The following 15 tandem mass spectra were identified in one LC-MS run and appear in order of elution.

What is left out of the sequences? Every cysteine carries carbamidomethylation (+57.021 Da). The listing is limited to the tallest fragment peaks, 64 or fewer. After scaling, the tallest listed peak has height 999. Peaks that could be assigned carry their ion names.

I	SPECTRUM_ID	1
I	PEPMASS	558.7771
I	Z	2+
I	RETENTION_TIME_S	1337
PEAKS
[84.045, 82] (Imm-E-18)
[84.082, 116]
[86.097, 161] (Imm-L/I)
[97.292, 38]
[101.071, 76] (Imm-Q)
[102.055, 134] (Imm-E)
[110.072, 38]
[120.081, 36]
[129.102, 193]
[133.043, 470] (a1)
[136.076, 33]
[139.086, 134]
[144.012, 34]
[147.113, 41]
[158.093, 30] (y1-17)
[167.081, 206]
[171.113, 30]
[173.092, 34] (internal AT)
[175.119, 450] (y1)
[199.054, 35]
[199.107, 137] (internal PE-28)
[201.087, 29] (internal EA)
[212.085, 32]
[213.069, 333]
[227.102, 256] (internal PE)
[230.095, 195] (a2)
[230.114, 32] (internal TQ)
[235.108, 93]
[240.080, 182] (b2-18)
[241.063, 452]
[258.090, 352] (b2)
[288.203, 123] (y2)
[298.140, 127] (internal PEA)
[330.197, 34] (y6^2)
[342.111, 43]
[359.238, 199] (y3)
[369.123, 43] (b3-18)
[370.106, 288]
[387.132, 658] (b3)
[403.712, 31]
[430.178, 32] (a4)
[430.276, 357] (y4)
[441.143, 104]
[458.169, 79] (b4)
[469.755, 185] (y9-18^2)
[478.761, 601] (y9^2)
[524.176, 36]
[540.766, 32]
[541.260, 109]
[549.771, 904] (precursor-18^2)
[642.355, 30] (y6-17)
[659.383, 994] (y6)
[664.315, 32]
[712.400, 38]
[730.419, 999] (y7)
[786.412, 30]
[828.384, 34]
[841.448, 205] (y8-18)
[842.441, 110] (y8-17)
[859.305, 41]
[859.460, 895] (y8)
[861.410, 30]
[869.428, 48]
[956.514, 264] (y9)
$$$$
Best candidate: CPEATQAALR
Conf.: 0.99
Calculated mass: 1115.5393 Da; Mass error: +0.3 ppm; Backbone bonds with an ion: 8 of 9; Stretches of unproven order: T5-Q6

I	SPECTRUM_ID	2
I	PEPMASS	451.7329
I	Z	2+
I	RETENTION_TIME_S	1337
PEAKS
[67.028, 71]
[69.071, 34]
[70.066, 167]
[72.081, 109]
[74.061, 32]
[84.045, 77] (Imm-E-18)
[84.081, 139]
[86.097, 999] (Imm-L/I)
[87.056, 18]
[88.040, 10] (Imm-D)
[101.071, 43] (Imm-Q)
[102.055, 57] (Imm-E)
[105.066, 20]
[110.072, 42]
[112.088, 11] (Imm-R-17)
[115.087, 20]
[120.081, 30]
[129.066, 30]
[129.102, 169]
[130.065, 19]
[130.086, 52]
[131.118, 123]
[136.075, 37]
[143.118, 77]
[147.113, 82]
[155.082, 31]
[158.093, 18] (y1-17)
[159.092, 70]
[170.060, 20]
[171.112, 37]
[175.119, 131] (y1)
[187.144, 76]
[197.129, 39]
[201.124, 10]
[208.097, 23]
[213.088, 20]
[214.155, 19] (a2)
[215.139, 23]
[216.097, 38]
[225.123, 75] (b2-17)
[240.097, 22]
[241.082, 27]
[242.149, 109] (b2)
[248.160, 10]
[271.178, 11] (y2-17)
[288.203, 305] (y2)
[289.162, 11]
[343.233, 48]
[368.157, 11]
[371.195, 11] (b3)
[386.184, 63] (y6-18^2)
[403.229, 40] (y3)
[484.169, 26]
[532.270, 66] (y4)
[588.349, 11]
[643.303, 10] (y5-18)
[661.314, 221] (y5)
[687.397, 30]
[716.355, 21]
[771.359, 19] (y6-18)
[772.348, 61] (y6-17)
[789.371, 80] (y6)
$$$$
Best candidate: IQEEDLR
Conf.: 0.99
Calculated mass: 901.4505 Da; Mass error: +0.8 ppm; Backbone bonds with an ion: 6 of 6; Stretches of unproven order: none

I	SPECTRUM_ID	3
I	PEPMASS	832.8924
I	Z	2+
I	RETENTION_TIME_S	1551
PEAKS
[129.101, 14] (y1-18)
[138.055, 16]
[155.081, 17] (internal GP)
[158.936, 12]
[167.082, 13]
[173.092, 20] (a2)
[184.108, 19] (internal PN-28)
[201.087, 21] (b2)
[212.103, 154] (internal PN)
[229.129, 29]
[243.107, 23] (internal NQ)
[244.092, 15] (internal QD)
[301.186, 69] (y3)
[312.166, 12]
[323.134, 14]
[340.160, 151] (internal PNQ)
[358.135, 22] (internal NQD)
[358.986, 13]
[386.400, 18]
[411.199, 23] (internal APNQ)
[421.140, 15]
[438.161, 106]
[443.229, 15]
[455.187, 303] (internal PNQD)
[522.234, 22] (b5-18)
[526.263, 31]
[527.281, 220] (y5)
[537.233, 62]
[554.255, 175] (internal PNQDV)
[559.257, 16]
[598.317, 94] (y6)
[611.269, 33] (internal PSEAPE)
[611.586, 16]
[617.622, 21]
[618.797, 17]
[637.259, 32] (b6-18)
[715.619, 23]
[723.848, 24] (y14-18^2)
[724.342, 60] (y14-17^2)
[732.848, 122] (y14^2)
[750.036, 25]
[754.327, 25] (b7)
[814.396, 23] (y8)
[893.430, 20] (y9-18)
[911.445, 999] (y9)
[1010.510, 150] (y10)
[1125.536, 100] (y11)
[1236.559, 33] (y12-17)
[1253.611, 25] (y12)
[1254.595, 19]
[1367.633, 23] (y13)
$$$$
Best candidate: EAPNQDVPSEAPEGPK
Conf.: 0.99
Calculated mass: 1663.7689 Da; Mass error: +0.8 ppm; Backbone bonds with an ion: 10 of 15; Stretches of unproven order: E1-A2, S9-E10, P12-E13, G14-K16

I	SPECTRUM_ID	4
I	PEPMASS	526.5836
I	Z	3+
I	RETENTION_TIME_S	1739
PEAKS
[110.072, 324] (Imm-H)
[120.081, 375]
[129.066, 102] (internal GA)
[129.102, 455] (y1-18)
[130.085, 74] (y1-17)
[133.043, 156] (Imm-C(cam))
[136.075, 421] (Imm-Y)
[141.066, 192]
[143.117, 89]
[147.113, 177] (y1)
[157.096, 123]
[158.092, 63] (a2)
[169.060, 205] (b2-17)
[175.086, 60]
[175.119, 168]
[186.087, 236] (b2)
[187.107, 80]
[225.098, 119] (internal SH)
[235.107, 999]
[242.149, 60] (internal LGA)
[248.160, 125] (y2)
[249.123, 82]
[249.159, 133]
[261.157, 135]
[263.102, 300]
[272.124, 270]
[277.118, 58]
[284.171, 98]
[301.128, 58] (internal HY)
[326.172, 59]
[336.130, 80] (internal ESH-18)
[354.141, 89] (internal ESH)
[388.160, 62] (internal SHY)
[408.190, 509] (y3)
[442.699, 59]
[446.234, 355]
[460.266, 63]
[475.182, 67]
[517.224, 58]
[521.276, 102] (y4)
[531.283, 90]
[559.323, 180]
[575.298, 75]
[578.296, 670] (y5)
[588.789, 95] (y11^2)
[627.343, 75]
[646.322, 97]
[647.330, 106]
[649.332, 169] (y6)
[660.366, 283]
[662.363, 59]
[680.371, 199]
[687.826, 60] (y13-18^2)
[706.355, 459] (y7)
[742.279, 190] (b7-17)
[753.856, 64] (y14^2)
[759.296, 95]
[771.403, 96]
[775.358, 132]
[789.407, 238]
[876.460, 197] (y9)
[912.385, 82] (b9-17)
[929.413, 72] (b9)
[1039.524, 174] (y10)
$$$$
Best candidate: ANESHYGLGAGICTK
Conf.: 0.99
Calculated mass: 1576.7304 Da; Mass error: -0.9 ppm; Backbone bonds with an ion: 12 of 14; Stretches of unproven order: E3-S4, G7-L8

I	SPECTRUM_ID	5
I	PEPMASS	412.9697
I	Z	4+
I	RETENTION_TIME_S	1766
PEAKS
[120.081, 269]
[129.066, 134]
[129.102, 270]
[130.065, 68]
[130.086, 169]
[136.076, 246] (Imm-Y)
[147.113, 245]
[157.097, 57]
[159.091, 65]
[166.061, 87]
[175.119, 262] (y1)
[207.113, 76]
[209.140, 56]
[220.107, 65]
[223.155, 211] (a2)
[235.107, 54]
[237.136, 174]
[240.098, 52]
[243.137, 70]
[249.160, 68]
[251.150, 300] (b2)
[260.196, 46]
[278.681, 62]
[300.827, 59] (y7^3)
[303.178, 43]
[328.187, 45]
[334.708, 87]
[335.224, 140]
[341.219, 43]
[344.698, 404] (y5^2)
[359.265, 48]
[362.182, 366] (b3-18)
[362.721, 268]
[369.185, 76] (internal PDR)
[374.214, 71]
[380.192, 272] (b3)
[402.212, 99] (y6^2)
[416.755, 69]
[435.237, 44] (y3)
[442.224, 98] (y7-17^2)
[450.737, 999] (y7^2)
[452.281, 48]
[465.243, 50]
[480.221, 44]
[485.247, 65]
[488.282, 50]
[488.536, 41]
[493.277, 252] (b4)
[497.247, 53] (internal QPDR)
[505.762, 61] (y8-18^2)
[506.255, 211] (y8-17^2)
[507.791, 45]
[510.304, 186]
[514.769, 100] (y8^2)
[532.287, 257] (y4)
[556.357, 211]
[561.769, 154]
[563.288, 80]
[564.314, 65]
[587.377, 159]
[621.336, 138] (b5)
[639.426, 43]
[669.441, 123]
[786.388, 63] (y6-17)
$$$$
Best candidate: HIELQQPDRPPYR
Conf.: 0.99
Calculated mass: 1647.8481 Da; Mass error: +0.9 ppm; Backbone bonds with an ion: 10 of 12; Stretches of unproven order: H1-I2, P11-Y12

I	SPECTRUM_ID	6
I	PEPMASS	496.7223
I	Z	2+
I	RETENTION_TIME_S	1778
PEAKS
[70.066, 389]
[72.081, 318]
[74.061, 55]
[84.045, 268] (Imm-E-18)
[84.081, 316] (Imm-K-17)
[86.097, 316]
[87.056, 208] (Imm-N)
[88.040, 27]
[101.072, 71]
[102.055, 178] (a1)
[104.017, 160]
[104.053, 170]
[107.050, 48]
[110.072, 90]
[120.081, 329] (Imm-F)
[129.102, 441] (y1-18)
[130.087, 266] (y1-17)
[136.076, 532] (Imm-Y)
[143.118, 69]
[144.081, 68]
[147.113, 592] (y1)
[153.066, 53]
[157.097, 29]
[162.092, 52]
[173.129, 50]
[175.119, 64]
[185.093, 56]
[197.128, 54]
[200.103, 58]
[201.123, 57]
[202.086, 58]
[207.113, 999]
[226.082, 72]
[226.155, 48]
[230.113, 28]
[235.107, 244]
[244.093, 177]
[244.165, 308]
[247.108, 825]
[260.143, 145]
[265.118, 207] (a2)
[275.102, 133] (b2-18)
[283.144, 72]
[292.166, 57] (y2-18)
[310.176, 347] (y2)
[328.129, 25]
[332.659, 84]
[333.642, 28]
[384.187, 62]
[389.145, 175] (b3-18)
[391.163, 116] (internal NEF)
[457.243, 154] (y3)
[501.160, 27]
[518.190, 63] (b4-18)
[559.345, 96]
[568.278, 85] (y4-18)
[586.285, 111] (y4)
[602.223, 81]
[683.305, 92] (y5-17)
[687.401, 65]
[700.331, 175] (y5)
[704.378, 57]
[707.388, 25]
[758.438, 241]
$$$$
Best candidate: EYNEFYK
Conf.: 0.99
Calculated mass: 991.4287 Da; Mass error: +1.3 ppm; Backbone bonds with an ion: 5 of 6; Stretches of unproven order: E1-Y2

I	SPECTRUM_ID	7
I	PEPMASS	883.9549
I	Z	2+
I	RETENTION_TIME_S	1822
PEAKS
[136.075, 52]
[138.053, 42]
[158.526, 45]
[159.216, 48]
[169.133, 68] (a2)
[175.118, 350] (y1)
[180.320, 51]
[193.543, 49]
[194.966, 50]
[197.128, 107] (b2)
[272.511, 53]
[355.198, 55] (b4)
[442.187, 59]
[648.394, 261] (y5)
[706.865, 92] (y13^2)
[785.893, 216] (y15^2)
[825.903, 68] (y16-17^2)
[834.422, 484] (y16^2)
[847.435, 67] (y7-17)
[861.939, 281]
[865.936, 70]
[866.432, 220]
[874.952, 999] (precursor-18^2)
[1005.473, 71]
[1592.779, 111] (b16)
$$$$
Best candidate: VPASSTTTSASEGIFRR
Conf.: 0.90
Calculated mass: 1765.8959 Da; Mass error: -0.4 ppm; Backbone bonds with an ion: 5 of 16; Stretches of unproven order: A3-S4, S5-E12, G13-R16

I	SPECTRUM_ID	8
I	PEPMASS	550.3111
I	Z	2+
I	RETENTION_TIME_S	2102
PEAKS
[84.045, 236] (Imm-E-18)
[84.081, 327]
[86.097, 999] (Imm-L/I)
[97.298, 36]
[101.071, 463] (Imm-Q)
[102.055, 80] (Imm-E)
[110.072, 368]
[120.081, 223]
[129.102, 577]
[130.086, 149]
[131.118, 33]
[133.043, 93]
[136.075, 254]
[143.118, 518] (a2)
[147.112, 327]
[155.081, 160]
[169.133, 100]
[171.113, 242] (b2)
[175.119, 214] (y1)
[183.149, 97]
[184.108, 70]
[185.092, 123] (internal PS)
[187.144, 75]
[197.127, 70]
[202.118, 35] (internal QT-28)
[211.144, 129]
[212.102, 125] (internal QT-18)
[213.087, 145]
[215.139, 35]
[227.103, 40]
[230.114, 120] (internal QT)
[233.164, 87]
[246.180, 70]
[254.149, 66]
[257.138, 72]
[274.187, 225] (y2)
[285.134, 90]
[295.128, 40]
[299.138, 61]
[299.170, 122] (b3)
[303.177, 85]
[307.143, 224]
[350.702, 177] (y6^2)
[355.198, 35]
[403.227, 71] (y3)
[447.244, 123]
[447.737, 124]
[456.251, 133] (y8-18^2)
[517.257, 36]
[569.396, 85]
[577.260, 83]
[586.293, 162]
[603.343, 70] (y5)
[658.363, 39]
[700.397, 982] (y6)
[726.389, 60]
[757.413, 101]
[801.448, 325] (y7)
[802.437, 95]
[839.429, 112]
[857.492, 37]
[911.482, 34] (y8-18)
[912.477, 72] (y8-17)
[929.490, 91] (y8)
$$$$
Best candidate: GLQTPSLEVR
Conf.: 0.99
Calculated mass: 1098.6033 Da; Mass error: +3.9 ppm; Backbone bonds with an ion: 7 of 9; Stretches of unproven order: G1-L2, S6-L7

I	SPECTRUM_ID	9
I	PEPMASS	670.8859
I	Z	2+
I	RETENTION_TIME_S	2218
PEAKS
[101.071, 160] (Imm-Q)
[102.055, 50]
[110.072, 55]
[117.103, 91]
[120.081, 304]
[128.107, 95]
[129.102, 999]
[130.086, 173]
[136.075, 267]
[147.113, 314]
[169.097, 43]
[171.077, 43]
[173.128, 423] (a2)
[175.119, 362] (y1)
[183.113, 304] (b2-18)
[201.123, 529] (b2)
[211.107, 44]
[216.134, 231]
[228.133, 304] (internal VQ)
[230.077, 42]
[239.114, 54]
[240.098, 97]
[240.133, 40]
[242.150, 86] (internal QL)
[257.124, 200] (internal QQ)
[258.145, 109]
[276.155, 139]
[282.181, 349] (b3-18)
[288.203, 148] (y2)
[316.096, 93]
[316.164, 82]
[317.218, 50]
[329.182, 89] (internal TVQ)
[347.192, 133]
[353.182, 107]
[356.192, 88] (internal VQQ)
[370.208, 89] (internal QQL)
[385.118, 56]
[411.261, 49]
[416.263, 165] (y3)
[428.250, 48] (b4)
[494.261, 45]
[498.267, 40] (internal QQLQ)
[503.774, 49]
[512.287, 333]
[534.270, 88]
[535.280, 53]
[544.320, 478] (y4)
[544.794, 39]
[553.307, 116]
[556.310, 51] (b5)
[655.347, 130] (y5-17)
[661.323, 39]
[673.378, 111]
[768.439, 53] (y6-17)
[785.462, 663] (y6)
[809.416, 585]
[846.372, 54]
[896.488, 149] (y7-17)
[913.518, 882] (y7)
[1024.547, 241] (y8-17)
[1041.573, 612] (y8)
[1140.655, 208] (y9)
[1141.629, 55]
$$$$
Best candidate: VTVQQLQQQIR
Conf.: 0.99
Calculated mass: 1339.7572 Da; Mass error: +0.0 ppm; Backbone bonds with an ion: 8 of 10; Stretches of unproven order: V1-T2, L6-Q7

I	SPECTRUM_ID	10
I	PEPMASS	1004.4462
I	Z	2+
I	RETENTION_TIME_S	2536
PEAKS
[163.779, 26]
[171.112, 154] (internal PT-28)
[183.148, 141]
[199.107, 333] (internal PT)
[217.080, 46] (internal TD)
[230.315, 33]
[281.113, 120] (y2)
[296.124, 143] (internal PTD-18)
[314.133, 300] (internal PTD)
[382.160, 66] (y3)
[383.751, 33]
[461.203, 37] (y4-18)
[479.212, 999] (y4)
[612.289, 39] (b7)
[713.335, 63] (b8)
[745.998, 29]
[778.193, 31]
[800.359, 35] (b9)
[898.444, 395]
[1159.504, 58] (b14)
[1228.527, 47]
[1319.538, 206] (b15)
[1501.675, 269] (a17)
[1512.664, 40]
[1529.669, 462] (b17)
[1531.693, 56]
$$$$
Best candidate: AGAGAFHTSGSTGGCPIPTDF
Conf.: 0.90
Calculated mass: 2006.8792 Da; Mass error: -0.7 ppm; Backbone bonds with an ion: 8 of 20; Stretches of unproven order: A1-H7, G10-G14, P16-I17, D20-F21

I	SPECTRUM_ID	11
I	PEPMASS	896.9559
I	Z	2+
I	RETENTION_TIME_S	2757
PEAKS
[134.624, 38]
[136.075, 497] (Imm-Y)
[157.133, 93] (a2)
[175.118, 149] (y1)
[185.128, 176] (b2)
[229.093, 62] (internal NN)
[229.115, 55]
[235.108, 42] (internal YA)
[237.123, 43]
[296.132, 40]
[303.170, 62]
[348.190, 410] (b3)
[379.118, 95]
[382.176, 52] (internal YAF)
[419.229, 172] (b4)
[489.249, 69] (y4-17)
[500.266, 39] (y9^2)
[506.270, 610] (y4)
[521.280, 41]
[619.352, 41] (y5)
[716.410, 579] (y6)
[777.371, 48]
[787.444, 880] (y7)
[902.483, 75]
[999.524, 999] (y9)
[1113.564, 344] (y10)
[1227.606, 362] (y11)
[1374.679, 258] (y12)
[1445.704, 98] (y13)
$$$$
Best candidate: ALYAFNNPDAPLPAYR
Conf.: 0.99
Calculated mass: 1791.8944 Da; Mass error: +1.6 ppm; Backbone bonds with an ion: 11 of 15; Stretches of unproven order: A1-L2, P8-D9, P13-Y15

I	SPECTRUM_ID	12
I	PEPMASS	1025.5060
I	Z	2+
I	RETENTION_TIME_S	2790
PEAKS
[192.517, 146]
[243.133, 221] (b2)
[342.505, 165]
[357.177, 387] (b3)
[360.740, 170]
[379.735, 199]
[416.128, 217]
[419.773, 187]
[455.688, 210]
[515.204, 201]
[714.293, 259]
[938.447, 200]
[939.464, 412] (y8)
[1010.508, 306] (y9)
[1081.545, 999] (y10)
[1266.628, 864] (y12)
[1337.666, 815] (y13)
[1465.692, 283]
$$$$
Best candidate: IENVEQAGQAAGTLCSVFR
Conf.: 0.90
Calculated mass: 2048.9949 Da; Mass error: +1.2 ppm; Backbone bonds with an ion: 7 of 18; Stretches of unproven order: I1-E2, V4-Q6, G8-Q9, G12-R19

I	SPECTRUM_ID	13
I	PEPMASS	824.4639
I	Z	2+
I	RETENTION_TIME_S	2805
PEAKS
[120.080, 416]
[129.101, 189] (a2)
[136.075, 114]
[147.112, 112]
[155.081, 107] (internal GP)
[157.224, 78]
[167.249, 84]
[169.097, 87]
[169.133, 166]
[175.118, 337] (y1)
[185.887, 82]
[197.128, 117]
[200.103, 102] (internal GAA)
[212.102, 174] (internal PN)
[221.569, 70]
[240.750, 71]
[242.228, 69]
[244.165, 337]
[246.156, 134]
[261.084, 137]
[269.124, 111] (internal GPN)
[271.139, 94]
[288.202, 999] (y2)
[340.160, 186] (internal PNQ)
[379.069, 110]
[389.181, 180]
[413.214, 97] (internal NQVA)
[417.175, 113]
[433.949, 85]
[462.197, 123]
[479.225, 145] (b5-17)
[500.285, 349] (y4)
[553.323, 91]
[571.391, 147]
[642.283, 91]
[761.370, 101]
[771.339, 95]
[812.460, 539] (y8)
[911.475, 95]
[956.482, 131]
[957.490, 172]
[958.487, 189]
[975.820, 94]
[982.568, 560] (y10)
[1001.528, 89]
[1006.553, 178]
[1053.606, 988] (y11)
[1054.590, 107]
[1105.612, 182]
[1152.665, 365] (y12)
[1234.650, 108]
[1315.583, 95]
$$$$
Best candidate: VGPNQVAGLGAAIPDLR
Conf.: 0.90
Calculated mass: 1646.9104 Da; Mass error: +1.7 ppm; Backbone bonds with an ion: 7 of 16; Stretches of unproven order: V1-Q5, G8-L9, G10-I13, P14-D15

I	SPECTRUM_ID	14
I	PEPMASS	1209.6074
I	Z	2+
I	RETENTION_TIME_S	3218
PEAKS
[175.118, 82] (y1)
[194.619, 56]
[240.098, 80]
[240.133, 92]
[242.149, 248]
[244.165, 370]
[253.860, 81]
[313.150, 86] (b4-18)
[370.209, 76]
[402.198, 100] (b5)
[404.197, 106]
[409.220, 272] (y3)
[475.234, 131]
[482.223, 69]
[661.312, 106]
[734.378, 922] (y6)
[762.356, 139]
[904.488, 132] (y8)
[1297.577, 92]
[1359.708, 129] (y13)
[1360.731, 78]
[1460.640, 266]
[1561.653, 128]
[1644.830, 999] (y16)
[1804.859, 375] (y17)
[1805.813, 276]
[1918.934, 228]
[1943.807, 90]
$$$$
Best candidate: GSSVAVLCPGMGAEVVAVPLDYAR
Conf.: 0.90
Calculated mass: 2417.2083 Da; Mass error: -3.3 ppm; Backbone bonds with an ion: 8 of 23; Stretches of unproven order: G1-A5, V6-L7, P9-M11, G12-V16, A17-V18, P19-D21, Y22-A23
Another precursor seems to contribute: LQQENDETYCDLFTWACPK/2 at m/z 1209.52, with 242.149: b2; 244.165: y2; 370.209: b3; 404.197: y3; 475.234: y4; 661.312: y5; 762.356: y6; 1943.807: b15

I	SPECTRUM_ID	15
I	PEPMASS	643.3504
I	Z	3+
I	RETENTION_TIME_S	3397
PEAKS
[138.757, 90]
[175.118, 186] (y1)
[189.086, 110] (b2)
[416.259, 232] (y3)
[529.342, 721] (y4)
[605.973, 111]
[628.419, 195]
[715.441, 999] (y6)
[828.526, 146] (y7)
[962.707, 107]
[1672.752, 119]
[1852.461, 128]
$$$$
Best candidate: TSPDAVLSAEEISVLLQR
Conf.: 0.90
Calculated mass: 1927.0262 Da; Mass error: +1.6 ppm; Backbone bonds with an ion: 6 of 17; Stretches of unproven order: T1-S2, P3-E11, S13-V14, L16-Q17

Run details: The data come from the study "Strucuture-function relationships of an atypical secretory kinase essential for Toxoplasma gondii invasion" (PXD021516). The biological material was derived from Toxoplasma gondii GT1. The digest was prepared with trypsin. Mass spectrometer used: Q Exactive Plus.